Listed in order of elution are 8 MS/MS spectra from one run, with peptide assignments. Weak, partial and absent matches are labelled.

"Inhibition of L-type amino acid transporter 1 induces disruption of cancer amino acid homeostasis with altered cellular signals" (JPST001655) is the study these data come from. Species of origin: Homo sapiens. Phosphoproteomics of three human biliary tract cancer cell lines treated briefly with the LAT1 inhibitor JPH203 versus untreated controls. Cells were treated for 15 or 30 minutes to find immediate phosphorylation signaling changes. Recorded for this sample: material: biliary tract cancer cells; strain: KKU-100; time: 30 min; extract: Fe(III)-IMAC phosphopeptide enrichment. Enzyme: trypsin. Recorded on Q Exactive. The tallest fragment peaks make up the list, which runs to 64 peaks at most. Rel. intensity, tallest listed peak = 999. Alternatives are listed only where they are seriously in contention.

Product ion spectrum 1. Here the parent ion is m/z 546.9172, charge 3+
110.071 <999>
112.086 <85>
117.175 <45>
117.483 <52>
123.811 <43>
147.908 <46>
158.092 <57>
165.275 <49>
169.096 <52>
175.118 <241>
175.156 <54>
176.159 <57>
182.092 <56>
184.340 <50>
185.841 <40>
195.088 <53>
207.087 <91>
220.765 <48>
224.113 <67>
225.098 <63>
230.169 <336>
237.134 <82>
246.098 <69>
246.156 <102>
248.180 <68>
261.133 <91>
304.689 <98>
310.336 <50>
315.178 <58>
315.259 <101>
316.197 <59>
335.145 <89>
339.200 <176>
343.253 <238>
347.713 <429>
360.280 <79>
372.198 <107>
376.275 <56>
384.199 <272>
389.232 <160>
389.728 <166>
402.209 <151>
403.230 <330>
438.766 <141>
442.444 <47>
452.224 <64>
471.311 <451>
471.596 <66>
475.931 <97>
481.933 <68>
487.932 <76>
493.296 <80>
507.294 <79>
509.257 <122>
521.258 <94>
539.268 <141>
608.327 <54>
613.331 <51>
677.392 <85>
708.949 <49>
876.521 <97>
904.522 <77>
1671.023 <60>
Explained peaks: 175.118 is y1 +R | 246.156 is y2 +A | 343.253 is b1 +[+229.1629]-L | 471.311 is b2 +Q | 304.689 is b3²⁺ +H | 158.092 is y1-NH3 | 315.178 is y3-H2O | 402.209 is y4-H3PO4 | 539.268 is y5-H3PO4 | 677.392 is b4-H3PO4 | 339.200 is b4-H3PO4²⁺ | 403.230 is b5-H3PO4²⁺ | 904.522 is b6-H3PO4 | 315.259 is a1 | 237.134 is VH internal | 110.071 is immonium H | 112.086 is immonium R-NH3 | 230.169 is intact tag
Leading candidate: [+229.1629]-LQHS[+79.9663]QVHS[+79.9663]SAR (confidence 0.65) or [+229.1629]-LQHS[+79.9663]QVHSS[+79.9663]AR (confidence 0.35)

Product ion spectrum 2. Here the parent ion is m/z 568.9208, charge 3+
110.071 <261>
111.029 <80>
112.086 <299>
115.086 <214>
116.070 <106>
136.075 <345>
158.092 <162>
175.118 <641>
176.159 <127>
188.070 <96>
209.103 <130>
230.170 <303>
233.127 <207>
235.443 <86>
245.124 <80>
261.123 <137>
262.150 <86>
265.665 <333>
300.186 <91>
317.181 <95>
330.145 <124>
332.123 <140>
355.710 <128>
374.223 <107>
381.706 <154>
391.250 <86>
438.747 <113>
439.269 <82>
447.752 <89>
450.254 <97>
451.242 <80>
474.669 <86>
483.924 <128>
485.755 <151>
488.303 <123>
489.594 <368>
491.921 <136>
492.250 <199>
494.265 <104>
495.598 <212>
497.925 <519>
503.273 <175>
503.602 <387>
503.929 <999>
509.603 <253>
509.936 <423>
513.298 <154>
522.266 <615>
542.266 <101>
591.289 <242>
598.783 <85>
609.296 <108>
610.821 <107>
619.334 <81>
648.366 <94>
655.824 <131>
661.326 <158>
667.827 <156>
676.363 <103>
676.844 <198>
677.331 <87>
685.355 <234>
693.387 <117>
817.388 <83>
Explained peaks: 175.118 is y1 +R | 262.150 is y2 +S | 522.266 is y4 +PY | 374.223 is b2 +[+229.1629]-GS | 265.665 is b3²⁺ +R | 693.387 is b4 +Y | 158.092 is y1-NH3 | 245.124 is y2-NH3 | 591.289 is y5-H3PO4 | 513.298 is b3-NH3 | 676.363 is b4-NH3 | 381.706 is b5-H3PO4²⁺ | 112.086 is immonium R-NH3 | 136.075 is immonium Y | 230.170 is intact tag
Leading candidate: [+229.1629]-GSRYS[+79.9663]RS[+79.9663]PYSR (confidence 0.95)
Modifications: a TMT 6/10/11-plex tag on the N-terminus, phosphorylation on S5 and phosphorylation on S7; Elemental formula: C63[13C]4H108N21[15N]O26P2; Calculated mass: 1703.7385 Da; Backbone bonds with an ion: 6 of 10

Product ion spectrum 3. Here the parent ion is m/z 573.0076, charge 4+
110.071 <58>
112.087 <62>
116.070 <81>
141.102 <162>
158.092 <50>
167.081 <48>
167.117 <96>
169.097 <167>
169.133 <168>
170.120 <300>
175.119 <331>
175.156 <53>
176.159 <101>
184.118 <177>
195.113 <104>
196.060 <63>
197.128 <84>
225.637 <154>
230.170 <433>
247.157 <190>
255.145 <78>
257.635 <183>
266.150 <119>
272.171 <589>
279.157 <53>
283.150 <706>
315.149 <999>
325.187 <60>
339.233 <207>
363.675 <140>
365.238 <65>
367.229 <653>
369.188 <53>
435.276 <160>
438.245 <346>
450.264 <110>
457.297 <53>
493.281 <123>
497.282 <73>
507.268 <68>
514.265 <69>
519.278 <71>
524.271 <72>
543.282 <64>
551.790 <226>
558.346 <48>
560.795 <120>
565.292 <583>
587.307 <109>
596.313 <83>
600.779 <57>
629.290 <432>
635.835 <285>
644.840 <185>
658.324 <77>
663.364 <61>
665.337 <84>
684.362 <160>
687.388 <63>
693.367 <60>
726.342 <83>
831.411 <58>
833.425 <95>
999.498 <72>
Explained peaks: 175.119 is y1 +R | 272.171 is y2 +P | 367.229 is b1 +[+229.1629]-H | 184.118 is b1²⁺ | 514.265 is b2 +M[+15.9949] | 257.635 is b2²⁺ | 629.290 is b3 +D | 315.149 is b3²⁺ | 726.342 is b4 +P | 363.675 is b4²⁺ | 158.092 is y1-NH3 | 255.145 is y2-NH3 | 438.245 is y4-H3PO4 | 600.779 is y10-H3PO4²⁺ | 450.264 is b2-CH4SO | 565.292 is b3-CH4SO | 339.233 is a1 | 141.102 is PA-CO internal | 167.117 is PP-CO internal | 169.097 is PA internal | 169.133 is PV-CO internal | 195.113 is PP internal | 197.128 is PV internal | 266.150 is PPA internal | 325.187 is PVQ internal | 596.313 is PVQDR internal | 110.071 is immonium H | 112.087 is immonium R-NH3 | 230.170 is intact tag
Leading candidate: [+229.1629]-HM[+15.9949]DPPPAPVQDRS[+79.9663]PS[+79.9663]PR (confidence 0.99)
Modifications: a TMT 6/10/11-plex tag on the N-terminus, oxidation on M2, phosphorylation on S13 and phosphorylation on S15; Elemental formula: C88[13C]4H148N27[15N]O34P2S; Calculated mass: 2288.0013 Da; Backbone bonds with an ion: 6 of 16; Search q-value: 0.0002

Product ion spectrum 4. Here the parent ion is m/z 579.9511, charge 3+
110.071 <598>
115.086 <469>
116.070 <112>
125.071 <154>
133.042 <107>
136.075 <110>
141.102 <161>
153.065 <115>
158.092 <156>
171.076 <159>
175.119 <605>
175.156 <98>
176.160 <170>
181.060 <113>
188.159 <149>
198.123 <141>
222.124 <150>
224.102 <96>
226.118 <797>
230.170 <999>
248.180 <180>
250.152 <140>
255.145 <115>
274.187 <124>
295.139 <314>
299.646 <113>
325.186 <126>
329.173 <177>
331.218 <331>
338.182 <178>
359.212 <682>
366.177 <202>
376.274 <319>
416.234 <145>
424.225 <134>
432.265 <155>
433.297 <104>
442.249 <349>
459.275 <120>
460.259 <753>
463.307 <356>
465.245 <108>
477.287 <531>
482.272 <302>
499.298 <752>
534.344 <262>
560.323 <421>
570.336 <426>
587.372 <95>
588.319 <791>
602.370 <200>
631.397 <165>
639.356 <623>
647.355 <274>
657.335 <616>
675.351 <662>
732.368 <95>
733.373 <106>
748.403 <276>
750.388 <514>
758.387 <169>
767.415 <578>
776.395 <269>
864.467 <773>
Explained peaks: 175.119 is y1 +R | 274.187 is y2 +V | 499.298 is y4 +PQ | 250.152 is y4²⁺ | 570.336 is y5 +A | 359.212 is b1 +[+229.1629]-E | 460.259 is b2 +T | 588.319 is b3 +Q | 675.351 is b4 +S | 776.395 is b5 +T | 158.092 is y1-NH3 | 482.272 is y4-NH3 | 639.356 is y6-H3PO4 | 767.415 is y7-H3PO4 | 864.467 is y8-H3PO4 | 442.249 is b2-H2O | 657.335 is b4-H2O | 758.387 is b5-H2O | 331.218 is a1 | 432.265 is a2 | 560.323 is a3 | 647.355 is a4 | 748.403 is a5 | 198.123 is PQ-CO internal | 226.118 is PQ internal | 325.186 is PQV internal | 230.170 is intact tag
Leading candidate: [+229.1629]-ETQSTPQS[+79.9663]APQVR (confidence 0.99)
Modifications: a TMT 6/10/11-plex tag on the N-terminus and phosphorylation on S8; Elemental formula: C66[13C]4H118N20[15N]O28P; Calculated mass: 1736.8297 Da; Backbone bonds with an ion: 9 of 12

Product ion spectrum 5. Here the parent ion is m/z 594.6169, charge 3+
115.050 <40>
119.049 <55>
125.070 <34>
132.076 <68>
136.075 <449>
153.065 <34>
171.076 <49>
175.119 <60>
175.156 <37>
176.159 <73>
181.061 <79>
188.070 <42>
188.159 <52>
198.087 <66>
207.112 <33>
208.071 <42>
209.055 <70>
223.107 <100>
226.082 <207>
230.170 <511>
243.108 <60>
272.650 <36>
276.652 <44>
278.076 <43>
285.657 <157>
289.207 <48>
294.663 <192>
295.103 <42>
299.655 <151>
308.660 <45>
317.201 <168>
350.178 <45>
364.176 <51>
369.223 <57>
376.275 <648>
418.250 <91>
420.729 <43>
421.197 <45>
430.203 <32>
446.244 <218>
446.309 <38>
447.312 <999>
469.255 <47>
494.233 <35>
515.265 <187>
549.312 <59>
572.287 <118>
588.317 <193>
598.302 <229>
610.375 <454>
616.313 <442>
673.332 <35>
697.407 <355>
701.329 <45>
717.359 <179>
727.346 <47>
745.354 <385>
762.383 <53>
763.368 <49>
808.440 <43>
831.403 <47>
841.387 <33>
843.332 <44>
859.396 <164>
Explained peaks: 376.275 is y1 +K[+229.1629] | 447.312 is y2 +A | 610.375 is y3 +Y | 697.407 is y4 +S | 317.201 is b1 +[+229.1629]-S | 446.244 is b2 +E | 843.332 is b5 +S[+79.9663]TE | 808.440 is y5-NH3 | 515.265 is b3-H3PO4 | 616.313 is b4-H3PO4 | 745.354 is b5-H3PO4 | 859.396 is b6-H3PO4 | 289.207 is a1 | 418.250 is a2 | 243.108 is NQ internal | 136.075 is immonium Y | 230.170 is intact tag
Leading candidate: [+229.1629]-SES[+79.9663]TENQSYAK[+229.1629] (confidence 0.85) or [+229.1629]-SEST[+79.9663]ENQSYAK[+229.1629] (confidence 0.15)
Modifications: a TMT 6/10/11-plex tag on the N-terminus, phosphorylation on S3 and a TMT 6/10/11-plex tag on K11; Elemental formula: C66[13C]8H119N16[15N]2O30P; Calculated mass: 1780.8286 Da; Backbone bonds with an ion: 7 of 10

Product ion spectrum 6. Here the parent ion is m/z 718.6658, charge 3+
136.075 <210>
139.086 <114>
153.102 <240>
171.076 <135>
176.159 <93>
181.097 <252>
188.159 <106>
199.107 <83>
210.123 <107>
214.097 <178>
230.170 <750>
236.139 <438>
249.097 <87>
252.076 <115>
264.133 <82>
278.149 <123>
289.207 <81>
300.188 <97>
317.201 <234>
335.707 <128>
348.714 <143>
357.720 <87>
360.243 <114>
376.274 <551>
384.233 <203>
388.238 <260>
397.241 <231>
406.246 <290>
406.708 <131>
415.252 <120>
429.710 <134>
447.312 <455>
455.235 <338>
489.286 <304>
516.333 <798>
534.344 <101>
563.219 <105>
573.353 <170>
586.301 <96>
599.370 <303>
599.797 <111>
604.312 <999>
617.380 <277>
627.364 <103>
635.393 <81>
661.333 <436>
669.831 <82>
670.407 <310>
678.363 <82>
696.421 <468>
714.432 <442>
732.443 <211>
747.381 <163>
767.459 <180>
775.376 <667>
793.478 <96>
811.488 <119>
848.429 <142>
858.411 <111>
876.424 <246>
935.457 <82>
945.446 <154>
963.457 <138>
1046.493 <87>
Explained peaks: 376.274 is y1 +K[+229.1629] | 447.312 is y2 +A | 534.344 is y3 +S | 406.708 is y5²⁺ +PT[+79.9663] | 455.235 is y6²⁺ +P | 317.201 is b1 +[+229.1629]-S | 388.238 is b2 +A | 489.286 is b3 +T | 604.312 is b4 +D | 661.333 is b5 +G | 775.376 is b6 +N | 876.424 is b7 +T | 963.457 is b8 +S | 516.333 is y3-H2O | 617.380 is y4-H3PO4 | 714.432 is y5-H3PO4 | 357.720 is y5-H3PO4²⁺ | 811.488 is y6-H3PO4 | 406.246 is y6-H3PO4²⁺ | 586.301 is b4-H2O | 858.411 is b7-H2O | 945.446 is b8-H2O | 1046.493 is b9-H2O | 289.207 is a1 | 360.243 is a2 | 747.381 is a6 | 848.429 is a7 | 935.457 is a8 | 230.170 is intact tag
Leading candidate: [+229.1629]-SATDGNTSTT[+79.9663]PPT[+79.9663]SAK[+229.1629] (confidence 0.45) or [+229.1629]-SATDGNTSTT[+79.9663]PPTS[+79.9663]AK[+229.1629] (confidence 0.35) or [+229.1629]-SATDGNTST[+79.9663]TPPT[+79.9663]SAK[+229.1629] (confidence 0.05)

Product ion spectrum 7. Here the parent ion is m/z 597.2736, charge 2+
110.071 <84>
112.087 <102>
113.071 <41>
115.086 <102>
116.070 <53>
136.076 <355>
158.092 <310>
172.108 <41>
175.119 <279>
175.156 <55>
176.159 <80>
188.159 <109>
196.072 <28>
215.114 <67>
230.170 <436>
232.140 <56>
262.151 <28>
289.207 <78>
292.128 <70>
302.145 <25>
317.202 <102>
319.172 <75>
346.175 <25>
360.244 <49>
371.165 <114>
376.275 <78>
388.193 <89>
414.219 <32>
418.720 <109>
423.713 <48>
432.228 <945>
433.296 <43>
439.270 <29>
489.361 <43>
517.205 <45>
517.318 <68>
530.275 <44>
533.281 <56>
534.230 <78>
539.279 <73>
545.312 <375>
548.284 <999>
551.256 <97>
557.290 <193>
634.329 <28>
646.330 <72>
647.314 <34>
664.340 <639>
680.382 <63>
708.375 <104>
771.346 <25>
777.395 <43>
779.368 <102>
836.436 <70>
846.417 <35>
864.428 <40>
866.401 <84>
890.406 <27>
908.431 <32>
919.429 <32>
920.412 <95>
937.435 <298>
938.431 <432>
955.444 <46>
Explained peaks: 175.119 is y1 +R | 232.140 is y2 +G | 319.172 is y3 +S | 317.202 is b1 +[+229.1629]-S | 432.228 is b2 +D | 545.312 is b3 +L | 708.375 is b4 +Y | 158.092 is y1-NH3 | 215.114 is y2-NH3 | 302.145 is y3-NH3 | 388.193 is y4-H3PO4 | 551.256 is y5-H3PO4 | 664.340 is y6-H3PO4 | 779.368 is y7-H3PO4 | 414.219 is b2-H2O | 777.395 is b5-H3PO4 | 864.428 is b6-H3PO4 | 289.207 is a1 | 517.318 is a3 | 680.382 is a4 | 548.284 is precursor-H3PO4²⁺ | 112.087 is immonium R-NH3 | 136.076 is immonium Y | 230.170 is intact tag
Leading candidate: [+229.1629]-SDLYS[+79.9663]SGR (confidence 0.98)
Modifications: a TMT 6/10/11-plex tag on the N-terminus and phosphorylation on S5; Elemental formula: C44[13C]4H78N12[15N]O20P; Calculated mass: 1192.5328 Da; Backbone bonds with an ion: 7 of 7; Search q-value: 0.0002

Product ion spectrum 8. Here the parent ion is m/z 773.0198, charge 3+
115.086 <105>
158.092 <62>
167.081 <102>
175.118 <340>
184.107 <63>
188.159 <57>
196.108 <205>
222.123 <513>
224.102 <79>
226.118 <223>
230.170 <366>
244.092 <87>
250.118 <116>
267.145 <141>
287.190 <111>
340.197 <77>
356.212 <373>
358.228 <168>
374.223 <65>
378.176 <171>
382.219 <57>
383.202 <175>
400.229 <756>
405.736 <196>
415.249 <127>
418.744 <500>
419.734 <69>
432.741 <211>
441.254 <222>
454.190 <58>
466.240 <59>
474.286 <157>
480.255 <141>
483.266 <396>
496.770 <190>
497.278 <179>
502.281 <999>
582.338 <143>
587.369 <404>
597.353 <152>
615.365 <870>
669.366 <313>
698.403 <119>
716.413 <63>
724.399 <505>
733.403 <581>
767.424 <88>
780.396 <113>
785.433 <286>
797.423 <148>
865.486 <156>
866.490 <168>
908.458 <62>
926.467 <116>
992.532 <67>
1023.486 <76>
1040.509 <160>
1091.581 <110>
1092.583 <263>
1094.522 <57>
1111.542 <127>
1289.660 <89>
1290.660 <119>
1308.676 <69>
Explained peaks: 175.118 is y1 +R | 400.229 is y3 +PQ | 358.228 is b1 +[+229.1629]-Q | 415.249 is b2 +G | 502.281 is b3 +S | 615.365 is b4 +I | 716.413 is b5 +T | 158.092 is y1-NH3 | 382.219 is y3-H2O | 383.202 is y3-NH3 | 483.266 is y4-H3PO4 | 582.338 is y5-H3PO4 | 669.366 is y6-H3PO4 | 797.423 is y7-H3PO4 | 926.467 is y8-H3PO4 | 1040.509 is y9-H3PO4 | 1111.542 is y10-H3PO4 | 597.353 is b4-H2O | 698.403 is b5-H2O | 785.433 is b6-H3PO4 | 474.286 is a3 | 587.369 is a4 | 226.118 is PQ internal | 244.092 is NE internal | 230.170 is intact tag
Leading candidate: [+229.1629]-QGSITS[+79.9663]PQANEQSVT[+79.9663]PQR (confidence 0.98)
Modifications: a TMT 6/10/11-plex tag on the N-terminus, phosphorylation on S6 and phosphorylation on T15; Elemental formula: C86[13C]4H152N27[15N]O39P2; Calculated mass: 2316.0351 Da; Backbone bonds with an ion: 7 of 17